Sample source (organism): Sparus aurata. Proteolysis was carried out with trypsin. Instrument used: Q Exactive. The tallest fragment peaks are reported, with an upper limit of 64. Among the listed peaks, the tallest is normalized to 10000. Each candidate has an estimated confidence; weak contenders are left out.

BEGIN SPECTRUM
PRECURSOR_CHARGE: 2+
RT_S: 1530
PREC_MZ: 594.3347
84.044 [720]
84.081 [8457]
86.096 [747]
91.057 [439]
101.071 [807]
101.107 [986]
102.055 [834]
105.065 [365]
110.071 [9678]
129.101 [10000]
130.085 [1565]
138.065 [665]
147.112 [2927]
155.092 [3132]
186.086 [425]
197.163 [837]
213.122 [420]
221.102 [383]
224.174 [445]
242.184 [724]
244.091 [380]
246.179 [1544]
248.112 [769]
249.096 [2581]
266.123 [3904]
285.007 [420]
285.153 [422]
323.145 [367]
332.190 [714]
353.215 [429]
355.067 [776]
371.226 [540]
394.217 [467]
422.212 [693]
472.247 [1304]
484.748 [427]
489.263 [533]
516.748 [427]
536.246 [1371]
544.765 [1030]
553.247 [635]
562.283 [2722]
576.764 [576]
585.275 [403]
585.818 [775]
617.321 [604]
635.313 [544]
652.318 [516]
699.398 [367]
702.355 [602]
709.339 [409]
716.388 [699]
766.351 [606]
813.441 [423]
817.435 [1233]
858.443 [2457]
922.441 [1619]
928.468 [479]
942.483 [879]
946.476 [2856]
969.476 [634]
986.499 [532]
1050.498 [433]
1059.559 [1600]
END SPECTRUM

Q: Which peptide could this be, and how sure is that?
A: KLETVQNEVK 0.99

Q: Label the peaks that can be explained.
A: 147.112 y1, 246.179 y2, 489.263 y4, 617.321 y5, 716.388 y6, 817.435 y7, 946.476 y8, 1059.559 y9, 242.184 b2, 371.226 b3, 699.398 b6, 813.441 b7, 942.483 b8, 129.101 y1-H2O, 130.085 y1-NH3, 928.468 y8-H2O, 224.174 b2-H2O, 353.215 b3-H2O, 101.107 a1, 585.818 precursor-NH3++, 84.044 immonium E-H2O, 84.081 immonium K-NH3, 86.096 immonium L/I, 101.071 immonium Q, 102.055 immonium E

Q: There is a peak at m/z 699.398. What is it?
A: At m/z 699.398: b6, corresponding to the first 6 residues (KLETVQ), charge 1+.

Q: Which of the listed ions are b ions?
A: b2, b3, b6, b7 and b8.